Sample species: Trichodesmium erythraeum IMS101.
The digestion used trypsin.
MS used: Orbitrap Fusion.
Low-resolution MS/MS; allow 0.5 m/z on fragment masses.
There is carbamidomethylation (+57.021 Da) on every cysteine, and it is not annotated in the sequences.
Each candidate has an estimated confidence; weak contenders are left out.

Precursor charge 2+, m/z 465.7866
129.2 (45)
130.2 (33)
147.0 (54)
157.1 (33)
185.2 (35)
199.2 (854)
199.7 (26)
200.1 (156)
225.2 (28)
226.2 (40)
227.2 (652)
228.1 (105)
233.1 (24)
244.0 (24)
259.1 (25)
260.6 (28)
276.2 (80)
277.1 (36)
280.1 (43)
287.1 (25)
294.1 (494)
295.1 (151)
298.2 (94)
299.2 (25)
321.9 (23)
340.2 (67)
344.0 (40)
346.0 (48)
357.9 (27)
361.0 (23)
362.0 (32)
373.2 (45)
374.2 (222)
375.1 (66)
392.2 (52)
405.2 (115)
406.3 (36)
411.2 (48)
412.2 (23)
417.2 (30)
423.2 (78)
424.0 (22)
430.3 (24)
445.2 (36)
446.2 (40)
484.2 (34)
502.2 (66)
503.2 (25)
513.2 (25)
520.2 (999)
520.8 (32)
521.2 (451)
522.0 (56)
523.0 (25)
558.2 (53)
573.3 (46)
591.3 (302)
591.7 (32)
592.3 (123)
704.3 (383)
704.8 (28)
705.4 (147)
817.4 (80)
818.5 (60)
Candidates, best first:
1) LLLAPEFK	almost certain, 99%
Mods: none; Chemical formula: C46H75N9O11; Calculated mass: 929.5586 Da; Mass error: +0.0 ppm; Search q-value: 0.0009; Protein's organism: Trichodesmium erythraeum; Precursor neutral mass: 929.559 Da; Stretches of unproven order: none
Labelled peaks: 147.0 is y1, 199.2 is a2, 227.2 is b2, 276.2 is y2-H2O, 294.1 is y2, 340.2 is b3, 405.2 is y3-H2O, 406.3 is y3-H2O isotope, 411.2 is b4, 423.2 is y3, 502.2 is y4-H2O, 520.2 is y4, 573.3 is y5-H2O, 591.3 is y5, 704.3 is y6, 817.4 is y7